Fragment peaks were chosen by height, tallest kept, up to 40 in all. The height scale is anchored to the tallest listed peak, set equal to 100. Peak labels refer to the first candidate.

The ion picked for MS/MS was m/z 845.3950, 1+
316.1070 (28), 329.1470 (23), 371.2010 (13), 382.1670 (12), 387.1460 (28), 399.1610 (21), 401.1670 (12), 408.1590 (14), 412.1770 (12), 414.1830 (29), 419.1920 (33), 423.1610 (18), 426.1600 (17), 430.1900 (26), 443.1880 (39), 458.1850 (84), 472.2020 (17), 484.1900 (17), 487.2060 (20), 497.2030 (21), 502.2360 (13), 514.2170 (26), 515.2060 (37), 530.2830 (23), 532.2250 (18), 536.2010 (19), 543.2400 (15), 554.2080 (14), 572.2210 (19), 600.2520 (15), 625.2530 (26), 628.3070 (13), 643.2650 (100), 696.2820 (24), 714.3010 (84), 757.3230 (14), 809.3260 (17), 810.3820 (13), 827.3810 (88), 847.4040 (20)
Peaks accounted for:
| m/z | ion |
|---|---|
| 316.1070 | b3 |
| 387.1460 | b4 |
| 430.1900 | a5 |
| 458.1850 | b5 |
| 487.2060 | a6 |
| 497.2030 | b6-H2O |
| 515.2060 | b6 |
| 530.2830 | y6 |
| 625.2530 | b7-H2O |
| 643.2650 | b7 |
| 696.2820 | b8-H2O |
| 714.3010 | b8 |
| 757.3230 | y8-NH3 |
| 827.3810 | prec-H2O |
Top hit: AEDAAGQAL
Estimated confidence: 0.98
Mods: none
Molecular formula: C34H56N10O15
Calculated monoisotopic mass: 844.3927 Da
Intensity explained: 56%
Backbone bonds with an ion: 6 of 8
Species: Homo sapiens
Neutral mass: 844.388 Da

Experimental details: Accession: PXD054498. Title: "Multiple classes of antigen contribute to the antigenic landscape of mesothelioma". This sample is of Homo sapiens origin. Conditions of this sample: material: pleural effusion cells; clinical group: epithelioid malignant pleural mesothelioma; extract: HLA class I peptides (W6/32 immunoprecipitation). The peptides went into the measurement without being digested by a protease. Instrument for these spectra: Bruker Daltonics timsTOF series.